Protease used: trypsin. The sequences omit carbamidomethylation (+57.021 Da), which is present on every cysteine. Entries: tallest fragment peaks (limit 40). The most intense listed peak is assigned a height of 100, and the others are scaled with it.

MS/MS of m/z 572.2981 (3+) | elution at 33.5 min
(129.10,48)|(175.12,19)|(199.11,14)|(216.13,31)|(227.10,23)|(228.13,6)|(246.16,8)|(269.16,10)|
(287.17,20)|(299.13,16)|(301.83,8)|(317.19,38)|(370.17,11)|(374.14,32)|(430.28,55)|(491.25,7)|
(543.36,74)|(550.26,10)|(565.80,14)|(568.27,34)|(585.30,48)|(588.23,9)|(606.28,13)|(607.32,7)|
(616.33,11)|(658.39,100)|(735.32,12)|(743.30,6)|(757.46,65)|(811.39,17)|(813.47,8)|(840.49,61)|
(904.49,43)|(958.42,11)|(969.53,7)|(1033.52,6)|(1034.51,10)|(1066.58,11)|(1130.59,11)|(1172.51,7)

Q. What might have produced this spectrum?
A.
  SKAPSNPEM(ox)VDLIAAR 0.99

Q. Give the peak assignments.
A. 175.12 (y1); 199.11 (b2-NH3); 216.13 (b2); 227.10 (int. PE); 246.16 (y2); 269.16 (b3-H2O); 287.17 (b3); 299.13 (int. PSN); 317.19 (y3); 370.17 (int. APSN); 374.14 (int. PEM(ox)); 430.28 (y4); 543.36 (y5); 565.80 (y10 2+); 568.27 (b6-NH3); 585.30 (b6); 658.39 (y6); 757.46 (y7); 811.39 (b8); 840.49 (y8-CH4SO); 904.49 (y8); 958.42 (b9); 1130.59 (y10)

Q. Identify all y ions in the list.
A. y1, y2, y3, y4, y5, y6, y7, y8 and y10.

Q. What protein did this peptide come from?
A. ATP phosphoribosyltransferase (SMACR_02770, A0A8S8ZZE3), residues 237 to 252.

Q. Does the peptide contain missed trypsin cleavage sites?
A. Cleavage did not occur after K2; the total is 1.

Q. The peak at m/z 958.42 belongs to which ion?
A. The m/z 958.42 peak is b9, meaning the first 9 residues (SKAPSNPEM), charge 1+.